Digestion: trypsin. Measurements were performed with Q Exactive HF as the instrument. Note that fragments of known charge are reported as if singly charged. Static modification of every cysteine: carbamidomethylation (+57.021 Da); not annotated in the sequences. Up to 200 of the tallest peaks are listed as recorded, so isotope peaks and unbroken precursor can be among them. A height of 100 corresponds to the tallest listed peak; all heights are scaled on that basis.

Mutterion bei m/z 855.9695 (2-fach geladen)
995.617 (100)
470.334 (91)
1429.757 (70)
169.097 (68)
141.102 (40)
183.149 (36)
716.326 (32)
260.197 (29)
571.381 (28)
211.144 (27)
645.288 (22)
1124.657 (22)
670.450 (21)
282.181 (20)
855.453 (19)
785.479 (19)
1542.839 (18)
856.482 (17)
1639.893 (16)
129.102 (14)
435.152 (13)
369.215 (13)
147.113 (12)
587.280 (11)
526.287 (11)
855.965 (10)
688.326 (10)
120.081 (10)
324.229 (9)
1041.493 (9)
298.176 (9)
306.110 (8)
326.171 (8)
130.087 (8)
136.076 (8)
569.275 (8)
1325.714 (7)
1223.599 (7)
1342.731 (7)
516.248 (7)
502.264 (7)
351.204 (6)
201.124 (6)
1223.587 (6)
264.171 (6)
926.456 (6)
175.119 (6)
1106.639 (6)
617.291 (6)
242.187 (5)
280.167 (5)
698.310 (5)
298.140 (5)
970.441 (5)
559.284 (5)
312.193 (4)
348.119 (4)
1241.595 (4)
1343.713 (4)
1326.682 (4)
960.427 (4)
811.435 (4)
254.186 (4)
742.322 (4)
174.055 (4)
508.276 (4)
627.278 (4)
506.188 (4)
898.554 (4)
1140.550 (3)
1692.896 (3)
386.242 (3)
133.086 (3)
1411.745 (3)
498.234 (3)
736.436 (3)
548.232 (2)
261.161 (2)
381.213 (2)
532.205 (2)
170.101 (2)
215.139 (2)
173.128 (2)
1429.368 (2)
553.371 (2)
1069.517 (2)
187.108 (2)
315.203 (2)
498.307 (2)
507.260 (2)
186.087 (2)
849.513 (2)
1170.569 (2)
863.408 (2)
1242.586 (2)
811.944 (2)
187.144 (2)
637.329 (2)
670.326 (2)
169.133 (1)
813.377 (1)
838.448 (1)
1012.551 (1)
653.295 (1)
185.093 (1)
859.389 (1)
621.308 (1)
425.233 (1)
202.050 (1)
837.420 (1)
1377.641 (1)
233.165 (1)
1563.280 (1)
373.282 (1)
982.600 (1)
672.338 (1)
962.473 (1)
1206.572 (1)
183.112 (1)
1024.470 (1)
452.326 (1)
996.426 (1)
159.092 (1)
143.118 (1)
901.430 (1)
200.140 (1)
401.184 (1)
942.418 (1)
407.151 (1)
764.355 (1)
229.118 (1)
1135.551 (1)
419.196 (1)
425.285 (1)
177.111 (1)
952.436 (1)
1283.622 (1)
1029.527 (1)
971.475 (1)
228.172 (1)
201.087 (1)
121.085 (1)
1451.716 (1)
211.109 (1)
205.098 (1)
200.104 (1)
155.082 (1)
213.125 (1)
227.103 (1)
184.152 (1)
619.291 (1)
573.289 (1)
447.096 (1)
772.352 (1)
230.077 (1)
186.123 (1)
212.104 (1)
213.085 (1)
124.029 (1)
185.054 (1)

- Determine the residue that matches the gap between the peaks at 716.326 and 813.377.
  Gap 97.051: proline (P), residue mass 97.053.

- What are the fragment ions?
  147.11 is y1+ +K; 260.20 is y2+ +L; 373.28 is y3+ +I; 470.33 is y4+ +P; 571.38 is y5+ +T; 670.45 is y6+ +V; 785.48 is y7+ +D; 898.55 is y8+ +I; 995.62 is y9+ +P; 498.31 is y9++; 1124.66 is y10+ +E; 1342.73 is y11+ +W[+31.9898]; 1429.76 is y12+ +S; 1542.84 is y13+ +I; 1639.89 is y14+ +P; 169.10 is b2+ +AP; 282.18 is b3+ +I; 369.22 is b4+ +S; 587.28 is b5+ +W[+31.9898]; 716.33 is b6+ +E; 813.38 is b7+ +P; 926.46 is b8+ +I; 1041.49 is b9+ +D; 1140.55 is b10+ +V; 1241.60 is b11+ +T; 129.10 is y1-H2O+; 130.09 is y1-NH3+; 242.19 is y2-H2O+; 452.33 is y4-H2O+; 553.37 is y5-H2O+; 1106.64 is y10-H2O+; 1325.71 is y11-NH3+; 1411.75 is y12-H2O+; 811.44 is y14-H2O++; 264.17 is b3-H2O+; 351.20 is b4-H2O+; 569.28 is b5-H2O+; 698.31 is b6-H2O+; 1223.60 is b11-H2O+; 141.10 is a2+; 254.19 is a3+; 559.28 is a5+; 688.33 is a6+; 855.97 is p++; 173.13 is internal IS-CO; 183.11 is internal IS-H2O; 183.15 is internal PI-CO; 201.12 is internal IS; 211.14 is internal PI; 227.10 is internal EP; 229.12 is internal ID; 280.17 is internal PIS-H2O; 298.18 is internal PIS; 306.11 is internal SW[+31.9898]; 312.19 is internal TPI; 324.23 is internal PIL; 326.17 is internal PID; 348.12 is internal W[+31.9898]E; 401.18 is internal ISW[+31.9898]-H2O; 419.20 is internal ISW[+31.9898]; 435.15 is internal SW[+31.9898]E; 516.25 is internal PISW[+31.9898]; 526.29 is internal PIDVT; 532.21 is internal SW[+31.9898]EP; 548.23 is internal ISW[+31.9898]E; 645.29 is internal PISW[+31.9898]E; 159.09 is Imm-W; 170.10 is b2+ M+1; 184.15 is internal PI-CO M+1; 811.94 is y14-H2O++ M+1

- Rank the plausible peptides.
  1. APISW[+31.9898]EPIDVTPILK: 90%

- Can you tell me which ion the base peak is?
  m/z: 995.617 | Ion: y9+ | Description: the last 9 residues (PIDVTPILK), charge 1+

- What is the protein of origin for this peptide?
  Isocitrate dehydrogenase [NAD] subunit 2, mitochondrial (BJF96_g2407, A0A2J8E643), residues 79 to 93 (other genes whose proteins hold it: 1).

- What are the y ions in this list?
  y1, y2, y3, y4, y5, y6, y7, y8, y9, y10, y11, y12, y13 and y14.